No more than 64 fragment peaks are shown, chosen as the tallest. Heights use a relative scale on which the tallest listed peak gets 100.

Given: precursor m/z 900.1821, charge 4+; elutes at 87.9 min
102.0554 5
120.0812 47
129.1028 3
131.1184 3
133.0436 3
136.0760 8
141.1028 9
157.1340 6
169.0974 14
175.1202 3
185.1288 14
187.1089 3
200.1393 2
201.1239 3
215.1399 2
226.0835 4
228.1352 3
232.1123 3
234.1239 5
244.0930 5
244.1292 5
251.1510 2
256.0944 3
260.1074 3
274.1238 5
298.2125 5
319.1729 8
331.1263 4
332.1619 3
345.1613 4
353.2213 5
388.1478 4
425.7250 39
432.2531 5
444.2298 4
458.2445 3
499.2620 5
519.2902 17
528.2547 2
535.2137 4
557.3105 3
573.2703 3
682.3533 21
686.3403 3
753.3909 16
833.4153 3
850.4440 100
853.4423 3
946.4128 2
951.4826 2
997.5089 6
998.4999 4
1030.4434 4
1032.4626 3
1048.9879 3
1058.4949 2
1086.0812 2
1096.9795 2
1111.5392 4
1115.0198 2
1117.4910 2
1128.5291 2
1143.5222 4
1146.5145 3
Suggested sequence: IALC[+57.0215]VEDDNLNLDGLDKDTVGSENFPAYSISGR (confidence 0.90)
Modified residues: carbamidomethylation on C4
Formula: C153H241N41O57S
Theoretical neutral mass: 3596.6941 Da
Mass error: +1.5 ppm
Explained intensity: 84%
Observed mass: 3596.699 Da
Order not shown by the fragments: I1-A2, E6-N9, L10-N24, S31-G32
What each peak is: 175.12 y1, 319.17 y3, 432.25 y4, 519.29 y5, 682.35 y6, 753.39 y7, 850.44 y8, 425.73 y8 2+, 997.51 y9, 499.26 y9 2+, 185.13 b2, 298.21 b3, 458.24 b4, 557.31 b5, 1030.44 b9, 833.42 y8-NH3, 1048.99 b19-H2O 2+, 157.13 a2, 141.10 int(PA-CO), 169.10 int(PA), 200.14 int(NL-CO), 201.12 int(TV), 226.08 int(EN-H2O), 228.14 int(NL), 232.11 int(C[+57.0215]V-CO), 244.09 int(EN), 244.13 int(DK), 260.11 int(C[+57.0215]V), 274.12 int(LC[+57.0215]), 331.13 int(SEN), 332.16 int(PAY), 345.16 int(ALC[+57.0215]), 388.15 int(GSEN), 444.23 int(ALC[+57.0215]V), 102.06 imm. E, 120.08 imm. F, 133.04 imm. C(cam), 136.08 imm. Y

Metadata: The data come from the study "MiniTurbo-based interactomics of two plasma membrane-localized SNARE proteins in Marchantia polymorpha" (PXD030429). Biological source: Marchantia polymorpha. Digestion enzyme: trypsin. Acquisition: HCD on Q Exactive.